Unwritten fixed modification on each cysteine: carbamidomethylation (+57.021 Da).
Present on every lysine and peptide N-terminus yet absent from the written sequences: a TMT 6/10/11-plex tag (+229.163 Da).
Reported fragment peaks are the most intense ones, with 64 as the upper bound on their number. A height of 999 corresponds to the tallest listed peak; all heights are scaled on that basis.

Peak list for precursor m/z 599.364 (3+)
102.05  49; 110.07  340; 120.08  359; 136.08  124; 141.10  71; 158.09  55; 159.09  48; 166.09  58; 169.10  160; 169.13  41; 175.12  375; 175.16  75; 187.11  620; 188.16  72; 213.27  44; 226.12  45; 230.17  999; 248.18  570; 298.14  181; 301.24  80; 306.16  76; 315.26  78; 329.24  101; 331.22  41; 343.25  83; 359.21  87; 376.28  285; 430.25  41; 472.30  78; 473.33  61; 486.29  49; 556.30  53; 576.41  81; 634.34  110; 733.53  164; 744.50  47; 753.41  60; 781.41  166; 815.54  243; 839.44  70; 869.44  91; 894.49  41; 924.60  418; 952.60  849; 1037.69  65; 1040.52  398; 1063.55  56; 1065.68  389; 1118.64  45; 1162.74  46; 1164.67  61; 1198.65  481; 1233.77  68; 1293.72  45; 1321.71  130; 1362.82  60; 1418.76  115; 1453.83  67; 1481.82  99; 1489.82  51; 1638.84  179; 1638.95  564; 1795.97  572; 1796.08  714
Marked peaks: 102.05 = E immonium; 120.08 = F immonium; 230.17 = cleaved tag; 315.26 = a1; 343.25 = b1; 376.28 = y1; 472.30 = b2; 733.53 = y2; 1063.55 = b7; 1453.83 = y8; 1796.08 = precursor
Best candidate: IEFSELDKK [strong, 90%]
Mods: only the fixed ones; Chemical formula: C74[13C]12H141N14[15N]3O23; Calculated mass: 1795.0700 Da; From protein: Phosphomannomutase 1 (PMM1, Q92871); Residues: 151-159; Species: Homo sapiens; Residues whose order the peaks leave open: F3-D7

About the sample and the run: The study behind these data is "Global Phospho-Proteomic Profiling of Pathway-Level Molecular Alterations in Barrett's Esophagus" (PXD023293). The sample was obtained from Homo sapiens. Recorded for this sample: material: esophageal biopsy; multiplexed: Barrett's esophagus, paired adjacent normal and non-Barrett's control biopsies. The proteins underwent trypsin digestion. Instrument of acquisition: Q Exactive HF-X. Processing: isotope clusters collapsed and converted to charge 1; other peaks left as measured.